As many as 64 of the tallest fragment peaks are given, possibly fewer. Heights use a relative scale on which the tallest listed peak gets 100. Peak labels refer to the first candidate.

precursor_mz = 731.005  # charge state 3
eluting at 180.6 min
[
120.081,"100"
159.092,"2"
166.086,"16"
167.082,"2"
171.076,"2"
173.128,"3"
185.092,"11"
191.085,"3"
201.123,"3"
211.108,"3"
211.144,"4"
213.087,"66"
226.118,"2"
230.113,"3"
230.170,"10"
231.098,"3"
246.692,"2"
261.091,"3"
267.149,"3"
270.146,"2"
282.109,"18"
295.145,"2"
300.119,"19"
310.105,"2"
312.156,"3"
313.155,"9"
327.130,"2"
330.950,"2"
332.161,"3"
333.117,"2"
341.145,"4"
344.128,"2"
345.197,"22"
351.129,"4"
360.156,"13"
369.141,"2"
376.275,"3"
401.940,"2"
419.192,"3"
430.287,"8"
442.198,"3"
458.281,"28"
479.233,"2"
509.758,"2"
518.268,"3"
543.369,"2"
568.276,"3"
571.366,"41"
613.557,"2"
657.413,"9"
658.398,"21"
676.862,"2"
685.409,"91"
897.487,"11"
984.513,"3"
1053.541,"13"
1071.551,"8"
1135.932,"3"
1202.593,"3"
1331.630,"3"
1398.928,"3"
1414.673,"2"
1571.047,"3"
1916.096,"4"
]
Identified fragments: 166.086 = y1; 313.155 = y2; 345.197 = b1; 458.281 = b2; 571.366 = b3; 685.409 = b4; 897.487 = b6; 984.513 = b7; 1071.551 = b8; 1202.593 = b9; 1331.630 = b10; 295.145 = y2-H2O; 1053.541 = b8-H2O; 1414.673 = b11-H2O; 430.287 = a2; 543.369 = a3; 657.413 = a4; 167.082 = int. SP-H2O; 185.092 = int. SP; 213.087 = int. PD; 231.098 = int. ET; 261.091 = int. ME; 282.109 = int. PDS-H2O; 300.119 = int. PDS; 327.130 = int. NPD; 360.156 = int. PDF; 120.081 = imm(F); 230.170 = whole tag
Peptide call: (tmt)-DILNPDSSMETSPDFFF
Reliability: strong, 90%
Modified residues: a TMT 6/10/11-plex tag on the N-terminus; Formula: C96[13C]4H144N19[15N]O33S; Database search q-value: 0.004; Species: Homo sapiens; Observed mass: 2189.993 Da

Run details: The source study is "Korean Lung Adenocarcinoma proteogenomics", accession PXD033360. The sample comes from Homo sapiens. The sample: material: lung tissue; clinical group: never-smoker lung adenocarcinoma without EGFR or ALK alteration; extract: tryptic peptides, high-pH reversed-phase fraction, global proteome; fraction: 5. Protein digestion was performed with trypsin. Spectra were acquired by HCD fragmentation; the instrument was Q Exactive.